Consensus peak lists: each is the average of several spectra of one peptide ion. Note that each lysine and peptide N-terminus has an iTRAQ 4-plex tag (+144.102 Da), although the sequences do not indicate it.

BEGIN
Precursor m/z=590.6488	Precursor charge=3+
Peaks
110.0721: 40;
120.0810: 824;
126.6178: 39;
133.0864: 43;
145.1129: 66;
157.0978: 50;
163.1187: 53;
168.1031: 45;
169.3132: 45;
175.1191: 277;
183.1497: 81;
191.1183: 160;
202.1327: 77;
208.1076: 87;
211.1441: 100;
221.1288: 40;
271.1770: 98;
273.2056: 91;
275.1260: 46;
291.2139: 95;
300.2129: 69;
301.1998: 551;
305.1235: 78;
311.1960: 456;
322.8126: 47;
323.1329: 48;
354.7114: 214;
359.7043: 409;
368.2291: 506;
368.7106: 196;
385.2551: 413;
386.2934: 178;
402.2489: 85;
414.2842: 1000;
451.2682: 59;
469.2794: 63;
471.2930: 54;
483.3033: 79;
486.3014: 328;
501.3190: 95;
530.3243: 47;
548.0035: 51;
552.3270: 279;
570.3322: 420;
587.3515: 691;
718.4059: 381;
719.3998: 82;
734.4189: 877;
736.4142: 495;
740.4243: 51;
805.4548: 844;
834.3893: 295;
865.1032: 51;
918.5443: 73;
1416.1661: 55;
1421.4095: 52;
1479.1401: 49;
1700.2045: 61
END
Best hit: GVLSS[Phospho]PSLAFTTPIR
Confidence: 0.95
Alternative assignments: -
Formula: C74[13C]3H129N19[15N]O25P
Matched intensity: 67%
Bond coverage: 11 of 14
Species: Mus musculus
Labelled peaks: y1 = 175.1191, y3 = 385.2551, y4 = 486.3014, y5 = 587.3515, y6 = 734.4189, y7 = 805.4548, y8 = 918.5443, b1 = 202.1327, b2 = 301.1998, b3 = 414.2842, b4 = 501.3190, y2-NH3 = 271.1770, y3-NH3 = 368.2291, y4-NH3 = 469.2794, y8-NH3^2+ = 451.2682, b4-H2O = 483.3033, b5-H3PO4 = 570.3322, b7-H2O = 834.3893, a2 = 273.2056, a3 = 386.2934, PI-CO internal = 183.1497, PI internal = 211.1441, F immonium = 120.0810, intact tag = 145.1129

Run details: Species sampled: Mus musculus. Fragmentation by HCD.